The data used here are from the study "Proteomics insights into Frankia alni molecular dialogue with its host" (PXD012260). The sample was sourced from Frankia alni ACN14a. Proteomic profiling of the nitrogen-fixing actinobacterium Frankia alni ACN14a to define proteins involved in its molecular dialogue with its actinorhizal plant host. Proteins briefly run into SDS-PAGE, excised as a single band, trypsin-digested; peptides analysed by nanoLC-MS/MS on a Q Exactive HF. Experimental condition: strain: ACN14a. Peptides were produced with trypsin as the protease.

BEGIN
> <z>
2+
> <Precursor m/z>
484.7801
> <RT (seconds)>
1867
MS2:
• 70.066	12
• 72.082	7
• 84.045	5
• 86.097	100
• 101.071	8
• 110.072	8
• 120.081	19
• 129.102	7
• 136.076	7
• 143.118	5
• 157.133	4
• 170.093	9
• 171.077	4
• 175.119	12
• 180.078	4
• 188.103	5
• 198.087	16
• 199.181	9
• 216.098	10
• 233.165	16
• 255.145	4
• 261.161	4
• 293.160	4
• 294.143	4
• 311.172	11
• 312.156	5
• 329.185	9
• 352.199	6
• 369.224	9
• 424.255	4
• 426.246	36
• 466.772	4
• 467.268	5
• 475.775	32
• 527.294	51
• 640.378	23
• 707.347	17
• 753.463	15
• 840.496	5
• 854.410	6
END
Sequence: QSLLTGPPR (prob. 99%)
Chemical formula: C42H73N13O13 | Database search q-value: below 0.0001
Annotated peaks: 70.07 [P immonium] | 84.05 [Q-17 immonium] | 86.10 [L/I immonium] | 101.07 [a1] | 175.12 [y1] | 188.10 [a2] | 198.09 [b2-18] | 216.10 [b2] | 255.15 [y2-17] | 311.17 [b3-18] | 312.16 [b3-17] | 329.19 [b3] | 352.20 [y3-17] | 369.22 [y3] | 424.26 [b4-18] | 426.25 [y4] | 475.78 [parent-18^2] | 527.29 [y5] | 640.38 [y6] | 753.46 [y7] | 840.50 [y8]